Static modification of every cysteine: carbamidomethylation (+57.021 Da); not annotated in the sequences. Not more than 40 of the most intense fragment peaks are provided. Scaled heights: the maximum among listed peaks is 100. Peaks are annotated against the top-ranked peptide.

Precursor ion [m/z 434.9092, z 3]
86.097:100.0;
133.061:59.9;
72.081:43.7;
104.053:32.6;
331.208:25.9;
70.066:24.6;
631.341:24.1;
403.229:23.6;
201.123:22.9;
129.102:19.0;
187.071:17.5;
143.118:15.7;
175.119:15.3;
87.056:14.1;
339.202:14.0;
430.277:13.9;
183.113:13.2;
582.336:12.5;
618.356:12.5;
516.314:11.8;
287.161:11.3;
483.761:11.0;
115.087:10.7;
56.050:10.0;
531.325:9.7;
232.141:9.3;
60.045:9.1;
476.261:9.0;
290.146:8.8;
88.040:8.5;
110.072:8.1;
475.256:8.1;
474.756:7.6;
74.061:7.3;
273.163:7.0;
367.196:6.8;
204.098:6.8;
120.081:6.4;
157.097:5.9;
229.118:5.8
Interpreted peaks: 175.119 (y1); 290.146 (y2); 403.229 (y3); 516.314 (y4); 631.341 (y5); 476.261 (b5); 287.161 (b6^2); 70.066 (imm P); 72.081 (imm V); 86.097 (imm L/I); 88.040 (imm D); 110.072 (imm H)
Putative peptide: APHGLPVDLLDR
Confidence: fairly confident, 95%
Molecular formula: C58H95N17O17; Error: -2.6 ppm; Share of listed intensity explained: 42%; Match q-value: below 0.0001; Protein: RuvB-like helicase (CNAG_00108, J9VKM9); Measured neutral mass: 1301.706 Da
Further peaks fit a co-eluting peptide: EVGVGEISTVVGR/3 at m/z 434.57, with 229.118 (b2); 232.141 (y2); 331.208 (y3); 430.277 (y4); 531.325 (y5); 618.356 (y6)

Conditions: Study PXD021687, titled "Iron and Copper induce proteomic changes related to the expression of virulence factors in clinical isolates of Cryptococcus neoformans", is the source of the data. The sample originates from Cryptococcus neoformans VNI. Cleavage enzyme: trypsin. Measurements were performed with Q Exactive HF as the instrument.